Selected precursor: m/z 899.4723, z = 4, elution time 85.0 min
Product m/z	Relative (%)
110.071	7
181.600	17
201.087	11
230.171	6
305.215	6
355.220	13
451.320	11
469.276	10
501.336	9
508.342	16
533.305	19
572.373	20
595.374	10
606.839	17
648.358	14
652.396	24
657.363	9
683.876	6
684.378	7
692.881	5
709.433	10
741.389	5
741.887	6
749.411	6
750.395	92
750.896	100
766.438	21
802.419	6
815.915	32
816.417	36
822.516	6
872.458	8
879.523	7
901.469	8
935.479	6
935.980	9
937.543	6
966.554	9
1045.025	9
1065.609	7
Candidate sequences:
1. [TMTpro]-PVAHIDQFTADMLGSAELAEEVSLNGSGK[TMTpro], probability 0.99
Modifications: a TMTpro tag on the N-terminus and a TMTpro tag on K29 | Elemental formula: C144[13C]14H254N36[15N]4O52S | Calculated monoisotopic mass: 3593.8533 Da | Precursor error: +1.9 ppm | Bonds covered: 19 of 28 | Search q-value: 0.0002 | From protein: T-complex protein 1 subunit delta (Cct4, P80315) | Location: 344-372 | Stretches of unproven order: P1-V2, G14-V22
What each peak is:
* 451.320 = y1 +K[TMTpro]
* 508.342 = y2 +G
* 595.374 = y3 +S
* 652.396 = y4 +G
* 766.438 = y5 +N
* 879.523 = y6 +L
* 966.554 = y7 +S
* 501.336 = b2 +[TMTpro]-PV
* 572.373 = b3 +A
* 709.433 = b4 +H
* 355.220 = b4++
* 822.516 = b5 +I
* 937.543 = b6 +D
* 469.276 = b6++
* 1065.609 = b7 +Q
* 533.305 = b7++
* 606.839 = b8++ +F
* 657.363 = b9++ +T
* 692.881 = b10++ +A
* 750.395 = b11++ +D
* 815.915 = b12++ +M
* 872.458 = b13++ +L
* 749.411 = y5-NH3
* 648.358 = b9-H2O++
* 683.876 = b10-H2O++
* 741.389 = b11-H2O++
* 741.887 = b11-NH3++
* 935.479 = b15-H2O++
* 201.087 = internal AE
* 110.071 = Imm-H
* 305.215 = intact tag
* 684.378 = b10-H2O++ 13C
* 750.896 = b11++ 13C
* 816.417 = b12++ 13C
* 935.980 = b15-H2O++ 13C

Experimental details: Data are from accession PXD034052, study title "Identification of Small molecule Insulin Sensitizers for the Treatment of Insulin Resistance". This one is from Mus musculus. The sample: multiplex: pooled TMTpro-16plex channels of mixed experimental conditions. Protein cleavage by trypsin. Run on Orbitrap Eclipse, fragmented with HCD.